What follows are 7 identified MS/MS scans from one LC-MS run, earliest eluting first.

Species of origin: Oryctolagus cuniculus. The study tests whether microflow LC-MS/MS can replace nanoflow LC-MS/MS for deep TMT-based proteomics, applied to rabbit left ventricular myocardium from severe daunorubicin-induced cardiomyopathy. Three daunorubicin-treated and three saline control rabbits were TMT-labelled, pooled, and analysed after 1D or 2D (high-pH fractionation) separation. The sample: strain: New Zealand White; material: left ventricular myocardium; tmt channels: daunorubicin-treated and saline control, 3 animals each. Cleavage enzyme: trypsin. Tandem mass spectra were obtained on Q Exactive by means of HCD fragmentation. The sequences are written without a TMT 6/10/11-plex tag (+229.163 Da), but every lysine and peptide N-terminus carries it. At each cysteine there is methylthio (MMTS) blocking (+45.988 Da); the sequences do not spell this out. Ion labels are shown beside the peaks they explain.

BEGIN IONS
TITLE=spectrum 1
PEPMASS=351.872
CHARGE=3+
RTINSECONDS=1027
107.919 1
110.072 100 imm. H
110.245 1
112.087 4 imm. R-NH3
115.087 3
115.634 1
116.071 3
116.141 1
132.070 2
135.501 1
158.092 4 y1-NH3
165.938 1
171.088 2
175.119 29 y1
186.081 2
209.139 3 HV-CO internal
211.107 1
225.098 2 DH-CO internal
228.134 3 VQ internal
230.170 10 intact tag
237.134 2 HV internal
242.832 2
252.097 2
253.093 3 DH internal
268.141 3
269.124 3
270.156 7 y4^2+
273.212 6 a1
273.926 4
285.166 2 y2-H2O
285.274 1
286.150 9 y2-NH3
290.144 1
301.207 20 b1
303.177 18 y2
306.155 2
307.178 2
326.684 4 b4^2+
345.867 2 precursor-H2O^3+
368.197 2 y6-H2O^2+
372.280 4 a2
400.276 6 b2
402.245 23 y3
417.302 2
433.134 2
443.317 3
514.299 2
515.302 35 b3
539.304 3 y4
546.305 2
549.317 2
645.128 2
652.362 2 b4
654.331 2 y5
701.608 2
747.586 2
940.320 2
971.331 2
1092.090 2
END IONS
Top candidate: AVDHVQR, probability 0.99
Modified residues: only the fixed ones | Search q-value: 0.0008 | Species: Oryctolagus cuniculus | Observed mass: 1052.594 Da | Order not shown by the fragments: none

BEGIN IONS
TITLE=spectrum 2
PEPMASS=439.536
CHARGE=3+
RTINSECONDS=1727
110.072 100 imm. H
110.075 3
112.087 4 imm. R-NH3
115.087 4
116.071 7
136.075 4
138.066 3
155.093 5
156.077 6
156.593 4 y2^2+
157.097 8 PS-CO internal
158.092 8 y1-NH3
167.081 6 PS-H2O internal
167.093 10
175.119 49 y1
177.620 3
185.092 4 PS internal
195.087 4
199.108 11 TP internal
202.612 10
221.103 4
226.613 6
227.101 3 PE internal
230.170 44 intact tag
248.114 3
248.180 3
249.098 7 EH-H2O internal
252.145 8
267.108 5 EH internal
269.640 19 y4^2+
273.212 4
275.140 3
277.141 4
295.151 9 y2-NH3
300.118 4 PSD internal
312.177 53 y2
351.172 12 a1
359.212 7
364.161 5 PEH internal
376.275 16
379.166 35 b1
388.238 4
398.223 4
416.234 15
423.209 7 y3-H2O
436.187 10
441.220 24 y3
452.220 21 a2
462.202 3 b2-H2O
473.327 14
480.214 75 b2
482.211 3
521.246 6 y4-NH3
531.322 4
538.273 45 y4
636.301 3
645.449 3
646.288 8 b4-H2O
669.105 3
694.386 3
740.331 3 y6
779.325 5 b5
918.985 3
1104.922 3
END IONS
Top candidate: CTPSDPEHR, probability 0.99
Modified residues: only the fixed ones | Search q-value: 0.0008 | Species: Oryctolagus cuniculus | Observed mass: 1315.586 Da | Order not shown by the fragments: S4-D5

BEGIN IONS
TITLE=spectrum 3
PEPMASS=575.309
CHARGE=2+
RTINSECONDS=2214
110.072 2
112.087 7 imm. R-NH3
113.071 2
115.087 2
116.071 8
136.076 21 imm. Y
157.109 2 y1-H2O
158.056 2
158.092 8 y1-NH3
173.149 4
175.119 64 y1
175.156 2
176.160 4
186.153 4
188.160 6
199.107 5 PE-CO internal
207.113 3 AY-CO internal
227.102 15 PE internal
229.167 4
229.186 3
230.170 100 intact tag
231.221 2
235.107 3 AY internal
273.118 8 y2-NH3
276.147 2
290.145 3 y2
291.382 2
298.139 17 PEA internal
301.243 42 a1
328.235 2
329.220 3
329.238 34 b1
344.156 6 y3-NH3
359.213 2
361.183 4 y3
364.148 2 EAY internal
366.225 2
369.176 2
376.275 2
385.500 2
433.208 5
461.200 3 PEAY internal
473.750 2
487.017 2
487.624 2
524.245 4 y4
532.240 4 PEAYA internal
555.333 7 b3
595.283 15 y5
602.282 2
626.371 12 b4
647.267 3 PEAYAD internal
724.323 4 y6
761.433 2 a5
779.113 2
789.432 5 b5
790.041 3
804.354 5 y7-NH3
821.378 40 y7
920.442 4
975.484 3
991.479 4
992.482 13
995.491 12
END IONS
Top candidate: VPEAYADR, probability 0.99
Modified residues: only the fixed ones | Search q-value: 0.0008 | Species: Oryctolagus cuniculus | Observed mass: 1148.603 Da | Order not shown by the fragments: none

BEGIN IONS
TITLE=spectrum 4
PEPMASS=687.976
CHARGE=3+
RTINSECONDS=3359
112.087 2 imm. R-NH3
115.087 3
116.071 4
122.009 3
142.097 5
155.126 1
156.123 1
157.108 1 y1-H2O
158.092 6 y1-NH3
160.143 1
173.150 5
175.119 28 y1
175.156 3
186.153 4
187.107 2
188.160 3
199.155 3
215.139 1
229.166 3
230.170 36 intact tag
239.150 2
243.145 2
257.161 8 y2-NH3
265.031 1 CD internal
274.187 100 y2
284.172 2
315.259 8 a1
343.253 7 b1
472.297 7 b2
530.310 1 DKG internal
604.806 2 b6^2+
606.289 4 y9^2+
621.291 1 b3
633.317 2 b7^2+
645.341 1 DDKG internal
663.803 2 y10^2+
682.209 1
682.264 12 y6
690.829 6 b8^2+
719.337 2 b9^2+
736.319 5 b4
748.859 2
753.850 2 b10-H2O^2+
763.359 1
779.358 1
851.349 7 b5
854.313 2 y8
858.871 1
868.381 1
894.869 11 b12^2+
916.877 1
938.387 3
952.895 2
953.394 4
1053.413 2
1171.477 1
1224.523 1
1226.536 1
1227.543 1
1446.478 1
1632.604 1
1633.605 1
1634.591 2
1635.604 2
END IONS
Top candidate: IECDDKGDGSCDVR, probability 0.99
Modified residues: only the fixed ones | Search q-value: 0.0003 | Observed mass: 2060.906 Da | Order not shown by the fragments: S10-D12

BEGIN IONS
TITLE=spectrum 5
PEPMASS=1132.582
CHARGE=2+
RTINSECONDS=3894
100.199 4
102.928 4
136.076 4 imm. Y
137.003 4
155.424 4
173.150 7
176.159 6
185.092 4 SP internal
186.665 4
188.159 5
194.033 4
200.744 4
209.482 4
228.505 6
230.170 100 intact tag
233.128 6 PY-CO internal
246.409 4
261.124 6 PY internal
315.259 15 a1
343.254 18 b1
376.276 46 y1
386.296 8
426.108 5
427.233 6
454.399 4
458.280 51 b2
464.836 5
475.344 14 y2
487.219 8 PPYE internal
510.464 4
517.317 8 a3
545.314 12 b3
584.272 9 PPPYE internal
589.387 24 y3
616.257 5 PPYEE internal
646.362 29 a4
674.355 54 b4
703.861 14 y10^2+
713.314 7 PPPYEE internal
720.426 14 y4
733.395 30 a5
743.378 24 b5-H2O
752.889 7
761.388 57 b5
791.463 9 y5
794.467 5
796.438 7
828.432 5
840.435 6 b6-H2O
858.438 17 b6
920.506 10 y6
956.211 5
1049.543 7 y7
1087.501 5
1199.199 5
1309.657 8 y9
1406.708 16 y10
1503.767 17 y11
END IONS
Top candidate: LDSESPPPYEEAMNVK, probability 0.99
Modified residues: only the fixed ones | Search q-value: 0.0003 | Species: Oryctolagus cuniculus | Observed mass: 2263.149 Da | Order not shown by the fragments: P8-Y9

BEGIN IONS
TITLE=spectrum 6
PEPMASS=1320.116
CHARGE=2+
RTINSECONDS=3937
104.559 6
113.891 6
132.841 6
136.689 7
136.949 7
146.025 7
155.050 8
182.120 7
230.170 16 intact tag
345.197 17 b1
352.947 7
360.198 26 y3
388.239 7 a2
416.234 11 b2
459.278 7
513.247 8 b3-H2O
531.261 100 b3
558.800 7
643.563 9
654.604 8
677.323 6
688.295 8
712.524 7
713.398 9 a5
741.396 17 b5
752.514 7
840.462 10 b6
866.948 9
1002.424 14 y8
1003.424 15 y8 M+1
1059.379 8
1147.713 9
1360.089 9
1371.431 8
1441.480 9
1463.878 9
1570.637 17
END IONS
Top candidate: DADPLVTGAPGAPMDLQCHDANR, probability 0.90
Modified residues: only the fixed ones | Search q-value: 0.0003 | Species: Oryctolagus cuniculus | Observed mass: 2638.217 Da | Order not shown by the fragments: P4-L5, T7-D15, L16-D20, A21-R23

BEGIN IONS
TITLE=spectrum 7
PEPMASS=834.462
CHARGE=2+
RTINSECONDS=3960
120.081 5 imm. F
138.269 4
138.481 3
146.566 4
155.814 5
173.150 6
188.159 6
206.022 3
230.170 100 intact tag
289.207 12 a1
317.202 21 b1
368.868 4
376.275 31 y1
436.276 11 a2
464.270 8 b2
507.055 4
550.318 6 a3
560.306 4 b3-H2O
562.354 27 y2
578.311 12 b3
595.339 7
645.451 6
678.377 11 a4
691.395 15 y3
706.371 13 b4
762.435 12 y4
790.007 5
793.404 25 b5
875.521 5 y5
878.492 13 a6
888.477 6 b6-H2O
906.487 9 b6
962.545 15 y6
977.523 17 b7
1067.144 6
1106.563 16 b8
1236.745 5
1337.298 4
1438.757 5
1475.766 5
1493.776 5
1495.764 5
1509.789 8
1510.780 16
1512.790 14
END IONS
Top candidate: SFNQSLAEWK, probability 0.99
Modified residues: only the fixed ones | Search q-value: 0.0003 | Species: Oryctolagus cuniculus | Observed mass: 1666.909 Da | Order not shown by the fragments: none